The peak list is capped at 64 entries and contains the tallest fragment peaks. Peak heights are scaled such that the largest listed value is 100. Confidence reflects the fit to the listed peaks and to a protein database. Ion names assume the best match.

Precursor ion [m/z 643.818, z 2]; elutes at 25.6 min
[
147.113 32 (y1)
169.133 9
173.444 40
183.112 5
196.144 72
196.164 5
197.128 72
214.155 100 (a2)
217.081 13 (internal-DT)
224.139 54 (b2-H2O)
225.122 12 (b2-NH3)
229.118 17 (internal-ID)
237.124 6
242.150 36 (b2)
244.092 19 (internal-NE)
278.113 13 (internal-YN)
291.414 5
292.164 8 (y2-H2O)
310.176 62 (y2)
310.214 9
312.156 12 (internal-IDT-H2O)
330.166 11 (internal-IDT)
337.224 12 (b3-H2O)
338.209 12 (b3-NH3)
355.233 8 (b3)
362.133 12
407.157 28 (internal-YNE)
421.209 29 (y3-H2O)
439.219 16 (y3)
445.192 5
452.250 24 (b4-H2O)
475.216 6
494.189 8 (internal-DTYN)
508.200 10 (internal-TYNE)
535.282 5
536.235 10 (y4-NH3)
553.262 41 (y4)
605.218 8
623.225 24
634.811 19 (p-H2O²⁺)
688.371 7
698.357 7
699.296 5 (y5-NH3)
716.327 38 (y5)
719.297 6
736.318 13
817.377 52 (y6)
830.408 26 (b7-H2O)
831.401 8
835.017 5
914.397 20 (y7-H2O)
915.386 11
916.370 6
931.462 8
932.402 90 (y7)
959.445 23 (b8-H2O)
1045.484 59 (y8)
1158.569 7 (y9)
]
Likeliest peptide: QLIDTYNEYK
How sure: 99%
Modifications: none | Elemental formula: C58H87N13O20 | Matched intensity: 72% | Cleavages seen: 9 of 9 | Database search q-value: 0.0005 | From protein: UTP--glucose-1-phosphate uridylyltransferase (gtaB, Q183E9) | Location: 145-154 | Species: Clostridioides difficile

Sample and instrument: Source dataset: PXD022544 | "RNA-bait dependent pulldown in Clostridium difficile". The sample was obtained from Clostridioides difficile 630. Proteolytic enzyme: trypsin. These are HCD spectra acquired on Orbitrap Fusion.